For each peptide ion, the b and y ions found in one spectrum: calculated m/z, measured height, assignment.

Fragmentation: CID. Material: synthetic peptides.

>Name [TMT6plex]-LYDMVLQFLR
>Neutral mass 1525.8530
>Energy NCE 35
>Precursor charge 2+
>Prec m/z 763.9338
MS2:
(288.203,1.0) [y2] (343.254,21.0) [b1] (435.271,3.0) [y3] (621.345,100.0) [b3] (676.414,8.0) [y5] (752.385,10.0) [b4] (775.482,4.0) [y6] (851.453,22.0) [b5] (906.523,48.0) [y7] (964.538,9.0) [b6]
(1021.550,7.0) [y8] (1092.596,8.0) [b7] (1184.613,9.0) [y9] (1239.665,3.0) [b8] (1352.749,3.0) [b9]

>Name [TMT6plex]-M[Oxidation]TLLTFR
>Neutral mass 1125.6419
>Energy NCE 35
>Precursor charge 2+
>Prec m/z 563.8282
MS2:
(175.119,46.9) [y1] (322.187,9.4) [y2] (325.205,4.7) [y5++] (375.729,29.7) [y6++] (377.206,43.8) [b1] (423.235,14.1) [y3] (478.253,9.4) [b2] (536.319,100.0) [y4] (591.337,21.9) [b3] (649.403,42.2) [y5]
(704.421,39.1) [b4] (750.451,43.8) [y6] (805.469,53.1) [b5] (952.538,78.1) [b6]

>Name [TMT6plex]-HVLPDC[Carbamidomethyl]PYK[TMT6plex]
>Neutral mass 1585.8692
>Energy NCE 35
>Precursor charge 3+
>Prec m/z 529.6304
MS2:
(233.652,2.0) [b2++] (290.194,2.0) [b3++] (318.700,39.0) [y3++] (338.721,1.0) [b4++] (367.229,2.0) [b1] (376.276,21.0) [y1] (396.234,7.0) [b5++] (398.715,30.0) [y4++] (456.228,2.0) [y5++] (466.298,8.0) [b2]
(476.250,73.0) [b6++] (504.755,98.0) [y6++] (539.339,18.0) [y2] (561.297,5.0) [y7++] (579.382,100.0) [b3] (606.308,9.0) [b8++] (636.392,70.0) [y3] (791.461,14.0) [b5] (796.422,6.0) [y4] (911.449,1.0) [y5]
(951.492,18.0) [b6] (1008.502,1.0) [y6]

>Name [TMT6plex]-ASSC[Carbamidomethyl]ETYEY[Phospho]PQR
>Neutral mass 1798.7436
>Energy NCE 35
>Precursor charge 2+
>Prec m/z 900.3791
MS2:
(301.207,13.0) [b1] (303.178,1.0) [y2] (388.239,12.0) [b2] (400.230,26.0) [y3] (475.271,10.0) [b3] (635.302,13.0) [b4] (643.260,84.0) [y4] (750.279,1.0) [y11++] (764.345,52.0) [b5] (772.303,7.0) [y5]
(865.392,37.0) [b6] (935.366,30.0) [y6] (1028.456,27.0) [b7] (1036.414,47.0) [y7] (1157.498,100.0) [b8] (1165.456,5.0) [y8] (1325.487,4.0) [y9] (1400.528,45.0) [b9] (1412.519,14.0) [y10] (1497.581,1.0) [b10]
(1499.551,23.0) [y11] (1625.639,16.0) [b11]

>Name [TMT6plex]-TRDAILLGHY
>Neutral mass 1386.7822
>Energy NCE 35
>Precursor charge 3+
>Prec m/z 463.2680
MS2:
(182.081,4.0) [y1] (301.668,7.0) [y5++] (319.140,2.0) [y2] (337.195,1.0) [b4++] (376.162,2.0) [y3] (393.729,30.0) [y7++] (450.279,4.0) [b6++] (506.821,7.0) [b7++] (535.332,100.0) [b8++] (602.346,2.0) [b3]
(603.861,19.0) [b9++] (786.467,1.0) [b5] (1069.657,2.0) [b8]

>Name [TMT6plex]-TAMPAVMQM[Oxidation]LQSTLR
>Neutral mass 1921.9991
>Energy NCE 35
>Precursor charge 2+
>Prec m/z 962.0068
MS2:
(402.255,12.0) [b2] (533.295,20.0) [b3] (701.385,4.0) [b5] (800.454,4.0) [b6] (931.494,100.0) [b7] (1390.718,20.0) [y12]

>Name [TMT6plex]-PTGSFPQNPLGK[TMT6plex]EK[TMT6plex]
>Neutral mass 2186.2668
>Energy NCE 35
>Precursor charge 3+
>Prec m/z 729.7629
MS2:
(376.276,20.0) [y1] (428.271,6.0) [b2] (431.792,6.0) [y3++] (460.302,17.0) [y4++] (485.292,6.0) [b3] (505.318,16.0) [y2] (516.845,3.0) [y5++] (565.371,100.0) [y6++] (572.324,22.0) [b4] (622.392,23.0) [y7++]
(686.422,7.0) [y8++] (719.393,57.0) [b5] (734.948,14.0) [y9++] (808.482,20.0) [y10++] (816.445,1.0) [b6] (841.985,28.0) [b12++] (851.998,10.0) [y11++] (862.576,11.0) [y3] (880.509,18.0) [y12++] (906.506,46.0) [b13++]
(919.598,49.0) [y4] (931.033,12.0) [y13++] (944.504,19.0) [b7] (1032.682,8.0) [y5] (1058.547,41.0) [b8] (1129.734,31.0) [y6] (1155.600,1.0) [b9] (1243.777,7.0) [y7] (1268.684,4.0) [b10] (1325.705,1.0) [b11]
(1468.889,7.0) [y9]

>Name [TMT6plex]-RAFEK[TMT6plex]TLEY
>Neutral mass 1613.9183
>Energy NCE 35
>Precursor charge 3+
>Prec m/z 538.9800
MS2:
(182.081,17.6) [y1] (193.639,5.9) [b1++] (229.158,5.9) [b2++] (302.692,5.9) [b3++] (367.213,23.5) [b4++] (386.271,11.8) [b1] (441.760,17.6) [y5++] (525.255,5.9) [y4] (545.842,5.9) [b5++] (579.816,11.8) [y7++]
(596.366,23.5) [b6++] (652.908,58.8) [b7++] (717.429,100.0) [b8++] (733.419,11.8) [b4] (882.513,17.6) [y5]

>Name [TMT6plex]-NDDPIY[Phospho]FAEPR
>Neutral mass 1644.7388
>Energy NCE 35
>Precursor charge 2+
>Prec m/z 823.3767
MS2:
(272.172,20.0) [y2] (344.213,5.0) [b1] (401.214,1.0) [y3] (459.240,25.0) [b2] (472.251,1.0) [y4] (574.267,99.0) [b3] (619.320,6.0) [y5] (784.404,37.0) [b5] (862.349,3.0) [y6] (975.434,2.0) [y7]
(1027.433,6.0) [b6] (1072.486,100.0) [y8] (1174.502,3.0) [b7] (1187.513,19.0) [y9] (1245.539,4.0) [b8] (1302.540,4.0) [y10] (1374.582,32.0) [b9] (1471.634,2.0) [b10]

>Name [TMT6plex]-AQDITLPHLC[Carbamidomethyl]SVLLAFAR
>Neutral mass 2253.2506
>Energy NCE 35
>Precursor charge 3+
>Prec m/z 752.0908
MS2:
(246.156,2.0) [y2] (301.207,3.0) [b1] (345.719,1.0) [y6++] (393.224,9.0) [y3] (429.266,4.0) [b2] (464.262,16.0) [y4] (518.784,3.0) [y9++] (544.293,35.0) [b3] (553.314,84.0) [b8++] (575.326,4.0) [y10++]
(577.346,19.0) [y5] (609.856,28.0) [b9++] (643.856,18.0) [y11++] (657.377,12.0) [b4] (690.430,46.0) [y6] (692.382,100.0) [y12++] (733.387,38.0) [b11++] (758.425,15.0) [b5] (782.921,11.0) [b12++] (789.498,12.0) [y7]
(799.448,8.0) [y14++] (839.463,28.0) [b13++] (855.990,26.0) [y15++] (871.509,64.0) [b6] (876.530,20.0) [y8] (896.005,8.0) [b14++] (913.503,6.0) [y16++] (931.524,7.0) [b15++] (968.561,5.0) [b7] (977.533,6.0) [y17++]
(1005.058,4.0) [b16++] (1036.561,52.0) [y9] (1040.577,6.0) [b17++] (1105.620,4.0) [b8] (1149.645,28.0) [y10] (1286.704,5.0) [y11] (1383.757,10.0) [y12] (1465.767,1.0) [b11]

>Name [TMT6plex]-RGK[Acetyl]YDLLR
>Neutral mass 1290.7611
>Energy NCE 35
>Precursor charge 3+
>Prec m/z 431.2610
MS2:
(175.119,19.0) [y1] (193.639,2.0) [b1++] (288.203,7.0) [y2] (307.203,2.0) [b3++] (340.192,2.0) [y5++] (388.734,3.0) [b4++] (401.287,50.0) [y3] (425.245,8.0) [y6++] (443.293,15.0) [b2] (446.248,100.0) [b5++]
(502.790,43.0) [b6++] (516.314,21.0) [y4] (559.332,56.0) [b7++] (679.377,12.0) [y5] (891.489,1.0) [b5] (906.504,1.0) [y7] (1004.573,4.0) [b6]